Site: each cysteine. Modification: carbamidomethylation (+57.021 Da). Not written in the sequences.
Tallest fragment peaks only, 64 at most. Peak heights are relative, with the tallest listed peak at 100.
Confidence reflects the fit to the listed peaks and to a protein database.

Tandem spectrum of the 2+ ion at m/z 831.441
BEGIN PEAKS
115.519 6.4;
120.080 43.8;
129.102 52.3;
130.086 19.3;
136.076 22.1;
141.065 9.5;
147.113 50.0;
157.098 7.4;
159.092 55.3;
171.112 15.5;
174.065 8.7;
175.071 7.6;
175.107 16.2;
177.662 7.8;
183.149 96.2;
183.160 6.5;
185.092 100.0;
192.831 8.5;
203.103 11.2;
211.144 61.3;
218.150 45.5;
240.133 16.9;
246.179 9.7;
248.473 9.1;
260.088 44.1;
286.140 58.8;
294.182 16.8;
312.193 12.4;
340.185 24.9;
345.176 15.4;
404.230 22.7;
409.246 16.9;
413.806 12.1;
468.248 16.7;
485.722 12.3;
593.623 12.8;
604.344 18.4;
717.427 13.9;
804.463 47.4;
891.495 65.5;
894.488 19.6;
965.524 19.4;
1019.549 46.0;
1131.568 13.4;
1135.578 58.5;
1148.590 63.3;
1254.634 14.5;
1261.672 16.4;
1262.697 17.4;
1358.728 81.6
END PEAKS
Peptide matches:
#1 TTTPLEQSSLSLWAK (confidence 99%)
PTMs: none
Elemental formula: C74H120N18O25
Monoisotopic mass: 1660.8672 Da
Share of listed intensity explained: 71%
Bond coverage: 12 of 14
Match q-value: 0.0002
Neutral mass: 1660.867 Da
Order not shown by the fragments: S11-L12
Fragment annotation:
m/z 185.092: b2-H2O
m/z 183.149: int PL-CO
m/z 1358.728: y12
m/z 891.495: y8
m/z 1148.590: y10
m/z 211.144: int PL
m/z 286.140: b3-H2O
m/z 159.092: immonium W
m/z 129.102: y1-H2O
m/z 147.113: y1
m/z 804.463: y7
m/z 1019.549: y9
m/z 218.150: y2
m/z 340.185: int PLE
m/z 404.230: y3
m/z 130.086: y1-NH3
m/z 604.344: y5
m/z 294.182: int TPL-H2O
m/z 468.248: int PLEQ
m/z 1261.672: y11
m/z 175.107: a2
m/z 717.427: y6
m/z 1131.568: y10-NH3
m/z 312.193: int TPL
m/z 203.103: b2
m/z 175.071: int SS

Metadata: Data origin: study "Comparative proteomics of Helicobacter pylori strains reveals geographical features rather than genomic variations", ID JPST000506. Conditions of this sample: organism: Helicobacter pylori. Protease for the digest: trypsin.